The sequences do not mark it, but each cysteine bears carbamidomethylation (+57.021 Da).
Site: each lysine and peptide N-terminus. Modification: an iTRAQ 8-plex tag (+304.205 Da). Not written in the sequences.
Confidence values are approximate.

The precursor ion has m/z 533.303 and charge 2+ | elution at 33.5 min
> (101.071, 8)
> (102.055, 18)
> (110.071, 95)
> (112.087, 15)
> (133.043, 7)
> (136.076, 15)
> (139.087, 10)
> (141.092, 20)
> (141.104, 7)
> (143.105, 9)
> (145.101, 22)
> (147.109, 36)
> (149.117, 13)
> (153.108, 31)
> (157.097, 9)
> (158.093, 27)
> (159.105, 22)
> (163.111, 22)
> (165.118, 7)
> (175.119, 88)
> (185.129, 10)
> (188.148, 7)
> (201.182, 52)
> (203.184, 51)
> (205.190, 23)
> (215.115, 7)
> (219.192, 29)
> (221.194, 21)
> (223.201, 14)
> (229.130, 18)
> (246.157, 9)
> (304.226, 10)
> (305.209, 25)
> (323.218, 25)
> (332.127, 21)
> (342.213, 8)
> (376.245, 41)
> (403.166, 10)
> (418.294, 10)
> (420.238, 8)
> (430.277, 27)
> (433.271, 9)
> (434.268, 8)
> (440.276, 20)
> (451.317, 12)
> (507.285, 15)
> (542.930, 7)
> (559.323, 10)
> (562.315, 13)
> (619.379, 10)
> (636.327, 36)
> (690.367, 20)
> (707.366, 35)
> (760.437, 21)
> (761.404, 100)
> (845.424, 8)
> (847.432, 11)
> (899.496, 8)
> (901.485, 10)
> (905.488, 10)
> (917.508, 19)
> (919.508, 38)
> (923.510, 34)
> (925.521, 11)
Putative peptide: AMEALAR
Reliability: high, 99%
Alternatives: nothing close
Elemental formula: C38[13C]7H80N13[15N]O13S | Calculated mass: 1064.5955 Da | Neutral mass: 1064.591 Da | Order not shown by the fragments: none
Matched peaks:
175.119: y1+
246.157: y2+
430.277: y4+
559.323: y5+
690.367: y6+
376.245: b1+
507.285: b2+
636.327: b3+
707.366: b4+
158.093: y1-NH3+
229.130: y2-NH3+
342.213: y3-NH3+
332.127: int MEA
102.055: Imm-E
112.087: Imm-R-NH3

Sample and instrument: The sample analysed here came from Capra hircus. Sample conditions: strain: Anhui white goat; material: ovary; itraq mix: prepubertal and pubertal ovaries. Enzyme: trypsin. The instrument was Q Exactive HF.